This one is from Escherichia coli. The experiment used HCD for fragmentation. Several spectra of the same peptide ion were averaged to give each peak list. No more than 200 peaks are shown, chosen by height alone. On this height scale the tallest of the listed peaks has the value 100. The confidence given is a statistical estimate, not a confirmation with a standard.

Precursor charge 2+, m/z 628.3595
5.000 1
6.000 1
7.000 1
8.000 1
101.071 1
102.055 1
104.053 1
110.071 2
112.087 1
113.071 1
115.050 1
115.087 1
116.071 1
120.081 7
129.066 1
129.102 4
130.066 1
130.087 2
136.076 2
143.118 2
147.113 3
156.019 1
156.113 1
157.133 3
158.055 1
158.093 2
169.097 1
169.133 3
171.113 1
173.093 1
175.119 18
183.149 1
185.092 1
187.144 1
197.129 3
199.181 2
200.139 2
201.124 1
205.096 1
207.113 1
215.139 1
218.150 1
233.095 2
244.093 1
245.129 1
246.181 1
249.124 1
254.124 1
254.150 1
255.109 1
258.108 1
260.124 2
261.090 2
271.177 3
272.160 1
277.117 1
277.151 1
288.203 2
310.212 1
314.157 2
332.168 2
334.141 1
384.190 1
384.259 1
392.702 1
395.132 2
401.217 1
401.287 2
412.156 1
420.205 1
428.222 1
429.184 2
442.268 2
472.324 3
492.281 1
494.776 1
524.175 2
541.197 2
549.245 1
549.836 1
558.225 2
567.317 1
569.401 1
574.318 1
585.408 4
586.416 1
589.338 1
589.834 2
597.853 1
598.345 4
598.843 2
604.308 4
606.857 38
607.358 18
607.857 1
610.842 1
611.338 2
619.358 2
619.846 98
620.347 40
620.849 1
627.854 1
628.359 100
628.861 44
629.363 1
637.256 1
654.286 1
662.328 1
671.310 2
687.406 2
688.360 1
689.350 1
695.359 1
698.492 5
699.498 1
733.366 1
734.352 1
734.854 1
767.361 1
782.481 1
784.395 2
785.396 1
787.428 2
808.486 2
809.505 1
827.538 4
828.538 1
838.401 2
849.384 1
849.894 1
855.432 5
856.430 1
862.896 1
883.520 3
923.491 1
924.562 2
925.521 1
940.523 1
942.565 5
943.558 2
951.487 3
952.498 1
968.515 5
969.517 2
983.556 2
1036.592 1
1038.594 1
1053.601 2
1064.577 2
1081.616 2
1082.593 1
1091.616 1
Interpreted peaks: 175.119 = y1 +R | 288.203 = y2 +I | 401.287 = y3 +L | 472.324 = y4 +A | 585.408 = y5 +L | 698.492 = y6 +L | 827.538 = y7 +E | 942.565 = y8 +D | 314.157 = b2 +NR(+43.01) | 429.184 = b3 +D | 558.225 = b4 +E | 671.310 = b5 +L | 784.395 = b6 +L | 392.702 = b6²⁺ | 855.432 = b7 +A | 428.222 = b7²⁺ | 968.515 = b8 +L | 158.093 = y1-NH3 | 271.177 = y2-NH3 | 384.259 = y3-NH3 | 412.156 = b3-NH3 | 541.197 = b4-NH3 | 654.286 = b5-NH3 | 767.361 = b6-NH3 | 384.190 = b6-NH3²⁺ | 838.401 = b7-NH3 | 951.487 = b8-NH3 | 1064.577 = b9-NH3 | 940.523 = a8 | 619.358 = prec-H2O²⁺ | 619.846 = prec-NH3²⁺ | 628.359 = prec²⁺ | 102.055 = imm(E) | 112.087 = imm(R-NH3) | 586.416 = y5+i | 620.347 = prec-NH3²⁺+i | 620.849 = prec-NH3²⁺+2i | 628.861 = prec²⁺+i | 629.363 = prec²⁺+2i | 699.498 = y6+i | 785.396 = b6+i | 828.538 = y7+i | 856.430 = b7+i | 943.558 = y8+i | 952.498 = b8-NH3+i | 969.517 = b8+i
Putative IDs:
  NR(+43.01)DELLALIR, probability 99%
Matched intensity: 67% | From protein: Magnesium and cobalt efflux protein CorC (corC, P0AE78) | Residues: 33-42 | Organism: Escherichia coli | Order not shown by the fragments: N1-R2